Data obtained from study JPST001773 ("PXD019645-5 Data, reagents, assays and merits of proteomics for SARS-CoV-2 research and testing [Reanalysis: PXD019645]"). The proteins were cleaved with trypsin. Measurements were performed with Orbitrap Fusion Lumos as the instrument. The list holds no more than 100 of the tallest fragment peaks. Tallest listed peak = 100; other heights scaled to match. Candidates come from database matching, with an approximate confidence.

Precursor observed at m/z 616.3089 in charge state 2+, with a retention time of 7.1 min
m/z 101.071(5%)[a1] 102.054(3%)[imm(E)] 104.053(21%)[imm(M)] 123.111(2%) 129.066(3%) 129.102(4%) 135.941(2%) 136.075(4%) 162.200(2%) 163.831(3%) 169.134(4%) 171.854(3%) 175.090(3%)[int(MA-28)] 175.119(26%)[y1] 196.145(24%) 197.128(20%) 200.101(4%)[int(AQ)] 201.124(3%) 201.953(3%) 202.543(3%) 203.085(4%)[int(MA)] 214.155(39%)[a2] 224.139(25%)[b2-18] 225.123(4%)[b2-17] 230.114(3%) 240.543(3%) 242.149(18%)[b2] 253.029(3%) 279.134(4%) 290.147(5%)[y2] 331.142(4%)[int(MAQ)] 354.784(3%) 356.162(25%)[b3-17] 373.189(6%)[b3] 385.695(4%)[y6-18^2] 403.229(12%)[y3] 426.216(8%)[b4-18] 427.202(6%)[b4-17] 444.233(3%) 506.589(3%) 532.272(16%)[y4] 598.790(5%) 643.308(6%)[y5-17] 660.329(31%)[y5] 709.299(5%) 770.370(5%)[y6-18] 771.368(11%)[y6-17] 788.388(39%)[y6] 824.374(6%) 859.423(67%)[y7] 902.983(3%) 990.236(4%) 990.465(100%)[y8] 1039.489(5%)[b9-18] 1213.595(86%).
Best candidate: QLMAQQELDR 99%
Precursor mass error: +0.5 ppm
Backbone bonds with an ion: 8 of 9
Residues the ladder does not order: Q1-L2